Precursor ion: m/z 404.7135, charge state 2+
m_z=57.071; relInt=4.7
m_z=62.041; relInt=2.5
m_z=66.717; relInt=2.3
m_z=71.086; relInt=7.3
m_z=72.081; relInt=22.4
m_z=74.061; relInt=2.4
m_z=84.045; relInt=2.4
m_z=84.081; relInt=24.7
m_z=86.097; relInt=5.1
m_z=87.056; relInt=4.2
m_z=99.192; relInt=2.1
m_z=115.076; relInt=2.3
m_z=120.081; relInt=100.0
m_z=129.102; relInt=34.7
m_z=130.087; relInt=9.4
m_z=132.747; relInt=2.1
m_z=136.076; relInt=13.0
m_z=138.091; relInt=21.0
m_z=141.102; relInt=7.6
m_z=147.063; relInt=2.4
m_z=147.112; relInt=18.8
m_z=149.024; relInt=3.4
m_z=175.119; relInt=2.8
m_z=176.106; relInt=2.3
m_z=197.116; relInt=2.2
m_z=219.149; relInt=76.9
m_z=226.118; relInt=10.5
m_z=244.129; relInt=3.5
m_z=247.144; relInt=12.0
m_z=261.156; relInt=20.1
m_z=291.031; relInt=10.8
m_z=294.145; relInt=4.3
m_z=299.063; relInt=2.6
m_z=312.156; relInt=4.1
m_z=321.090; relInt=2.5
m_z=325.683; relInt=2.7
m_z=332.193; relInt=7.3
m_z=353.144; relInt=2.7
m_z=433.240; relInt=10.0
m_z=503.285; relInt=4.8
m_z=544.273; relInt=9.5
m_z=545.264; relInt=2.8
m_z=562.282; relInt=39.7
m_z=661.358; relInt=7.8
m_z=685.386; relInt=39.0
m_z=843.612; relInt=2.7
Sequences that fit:
1. FVETANK (confidence 99%)
Calculated mass: 807.4127 Da | Error: -0.3 ppm | Intensity explained: 70% | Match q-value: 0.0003 | Measured neutral mass: 807.412 Da | Stretches of unproven order: none
Peak assignments:
mz,ion
147.112,y1
261.156,y2
332.193,y3
433.240,y4
562.282,y5
661.358,y6
247.144,b2
129.102,y1-H2O
130.087,y1-NH3
244.129,y2-NH3
544.273,y5-H2O
219.149,a2
72.081,immonium V
74.061,immonium T
84.045,immonium E-H2O
84.081,immonium K-NH3
87.056,immonium N
120.081,immonium F

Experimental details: This sample is of Flavobacterium johnsoniae origin. Sample details: strain: CJ1827 (streptomycin-resistant derivative of ATCC 17061); material: cell lysate; medium: Casitone Yeast Extract (CYE); extract: anti-GFP co-immunoprecipitation after DSSO cross-linking. Protease for the digest: trypsin. Mass spectrometer used: Q Exactive Plus. The peak lists were processed by MaxQuant, which moves fragments of known charge to their 1+ m/z.